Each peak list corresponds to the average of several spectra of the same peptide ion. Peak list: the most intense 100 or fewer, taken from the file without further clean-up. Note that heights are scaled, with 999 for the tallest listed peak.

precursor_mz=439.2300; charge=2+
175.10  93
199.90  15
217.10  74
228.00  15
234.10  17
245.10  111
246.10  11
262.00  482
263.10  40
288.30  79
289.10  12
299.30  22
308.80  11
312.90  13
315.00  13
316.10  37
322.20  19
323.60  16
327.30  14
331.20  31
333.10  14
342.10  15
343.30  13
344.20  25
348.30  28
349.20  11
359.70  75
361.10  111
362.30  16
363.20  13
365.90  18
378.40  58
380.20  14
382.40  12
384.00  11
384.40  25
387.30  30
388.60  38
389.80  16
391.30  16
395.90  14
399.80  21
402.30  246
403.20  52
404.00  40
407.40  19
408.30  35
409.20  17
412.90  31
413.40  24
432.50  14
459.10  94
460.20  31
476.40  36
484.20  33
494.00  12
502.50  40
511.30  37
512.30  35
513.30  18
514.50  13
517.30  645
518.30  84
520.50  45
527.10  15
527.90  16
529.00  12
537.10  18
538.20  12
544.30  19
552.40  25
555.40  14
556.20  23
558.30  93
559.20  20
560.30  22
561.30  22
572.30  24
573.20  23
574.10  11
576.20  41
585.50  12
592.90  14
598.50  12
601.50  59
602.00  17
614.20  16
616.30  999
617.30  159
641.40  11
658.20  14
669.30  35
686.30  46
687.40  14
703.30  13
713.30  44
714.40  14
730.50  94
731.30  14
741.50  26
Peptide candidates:
1) FNVDNIR | very high
Modifications: none
Formula: C38H60N12O12
Calculated mass: 876.4454 Da
Matched intensity: 64%
Protein match: Probable T-complex protein 1 subunit theta (cct8, P78921)
Position in protein: 197-203
Order not fixed by the main ion series: none
Assigned peaks: y1 at 175.10, y2 at 288.30, y3 at 402.30, y4 at 517.30, y5 at 616.30, y6 at 730.50, b2 at 262.00, b3 at 361.10, b2-NH3 at 245.10, b3-NH3 at 344.20, b4-NH3 at 459.10, b5-H2O at 572.30, b6-NH3 at 686.30, b3 13C at 362.30, y3 13C at 403.20, b4-NH3 13C at 460.20, y4 13C at 518.30, y5 13C at 617.30, b6-NH3 13C at 687.40

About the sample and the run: The sample was taken from Schizosaccharomyces pombe. Method used for fragmentation: CID. The fragment scans are low resolution (about ±0.5 m/z).